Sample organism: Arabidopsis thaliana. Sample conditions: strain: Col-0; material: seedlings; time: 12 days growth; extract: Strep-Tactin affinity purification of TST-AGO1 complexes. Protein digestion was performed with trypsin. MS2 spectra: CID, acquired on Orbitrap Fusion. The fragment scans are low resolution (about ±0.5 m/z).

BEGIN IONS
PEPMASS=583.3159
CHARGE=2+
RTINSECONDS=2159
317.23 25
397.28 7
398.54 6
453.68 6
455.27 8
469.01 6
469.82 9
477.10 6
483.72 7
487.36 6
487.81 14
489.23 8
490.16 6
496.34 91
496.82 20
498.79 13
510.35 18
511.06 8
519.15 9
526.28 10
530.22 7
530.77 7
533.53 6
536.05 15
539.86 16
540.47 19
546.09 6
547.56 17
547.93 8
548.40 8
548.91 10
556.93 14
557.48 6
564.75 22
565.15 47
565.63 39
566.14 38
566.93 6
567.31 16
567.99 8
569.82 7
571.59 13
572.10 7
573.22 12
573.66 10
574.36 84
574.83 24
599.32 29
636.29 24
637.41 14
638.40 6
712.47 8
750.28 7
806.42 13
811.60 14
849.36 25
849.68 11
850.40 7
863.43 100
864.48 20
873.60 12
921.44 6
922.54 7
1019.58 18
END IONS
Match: SSKGGLFGDGIK
ID confidence: 99%
Other candidates: none
Chemical formula: C51H84N14O17; Calculated mass: 1164.6139 Da; Mass error: +2.9 ppm; Share of listed intensity explained: 42%; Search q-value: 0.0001
Peak annotations: 317.23 (y3); 489.23 (y5); 496.34 (y10^2+); 510.35 (b11^2+); 530.22 (b6); 539.86 (y11^2+); 574.36 (precursor-H2O^2+); 636.29 (y6); 806.42 (y8); 849.36 (b9); 863.43 (y9); 864.48 (y9 isotope); 1019.58 (b11)